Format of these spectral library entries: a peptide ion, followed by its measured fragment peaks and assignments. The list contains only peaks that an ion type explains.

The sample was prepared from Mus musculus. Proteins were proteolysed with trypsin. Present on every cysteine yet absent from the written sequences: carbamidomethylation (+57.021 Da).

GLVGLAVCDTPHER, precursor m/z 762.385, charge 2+
143.12 | 56.4 = a2
171.11 | 63.8 = b2
175.12 | 47.2 = y1
185.16 | 19.6 = int. LV-CO
213.16 | 19.1 = int. LV
242.15 | 30.5 = int. GLA
270.18 | 29.7 = b3
299.21 | 17.6 = a4
327.20 | 44.3 = b4
341.22 | 35.3 = int. VGLA
483.33 | 18.6 = a6
511.32 | 18.8 = b6
538.27 | 59.0 = y4
639.32 | 82.8 = y5
754.34 | 34.5 = y6
914.38 | 100.0 = y7
1013.45 | 82.7 = y8
1084.48 | 89.7 = y9
1085.49 | 99.4 = y9 iso1
1254.59 | 42.9 = y11
1255.59 | 63.8 = y11 iso1
Est. probability: 99%